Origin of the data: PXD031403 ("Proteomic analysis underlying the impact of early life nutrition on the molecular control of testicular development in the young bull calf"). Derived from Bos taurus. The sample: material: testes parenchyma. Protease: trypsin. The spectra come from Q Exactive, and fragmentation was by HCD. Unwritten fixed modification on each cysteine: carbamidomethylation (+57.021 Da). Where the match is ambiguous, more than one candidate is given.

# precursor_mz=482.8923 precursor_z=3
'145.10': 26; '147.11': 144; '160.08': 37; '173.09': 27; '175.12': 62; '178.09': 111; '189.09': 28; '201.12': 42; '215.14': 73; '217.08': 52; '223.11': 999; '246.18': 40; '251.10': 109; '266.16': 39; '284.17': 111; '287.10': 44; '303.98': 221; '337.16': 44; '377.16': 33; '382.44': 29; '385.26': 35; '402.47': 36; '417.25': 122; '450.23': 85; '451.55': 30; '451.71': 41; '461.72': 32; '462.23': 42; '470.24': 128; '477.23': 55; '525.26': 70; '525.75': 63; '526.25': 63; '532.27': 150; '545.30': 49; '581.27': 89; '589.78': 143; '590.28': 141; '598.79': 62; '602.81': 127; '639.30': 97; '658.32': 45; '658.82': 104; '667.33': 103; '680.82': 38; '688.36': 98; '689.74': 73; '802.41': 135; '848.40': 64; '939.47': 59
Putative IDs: {"SYEQHNGVDGNVK": "almost certain"}
Modified residues: none; Formula: C60H91N19O23; Calculated mass: 1445.6535 Da; Explained intensity: 56%; Bonds covered: 8 of 12; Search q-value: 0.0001; Protein match: Metastasis associated 1 (MTA1, A0AAA9T4K1); Protein positions: 584-596; Species: Bos taurus; Neutral mass: 1445.655 Da; Order not fixed by the main ion series: S1-Y2, E3-Q4, G7-V8, G10-N11
Peak labels:
147.11,y1
223.11,a2
246.18,y2
251.10,b2
287.10,DGN internal
417.25,y4
461.72,y9-17^2
470.24,y9^2
525.26,y10-18^2
525.75,y10-17^2
526.25,y10-17^2+i
532.27,y5
589.78,y11-18^2
590.28,y11-17^2
598.79,y11^2
688.36,y7
802.41,y8
939.47,y9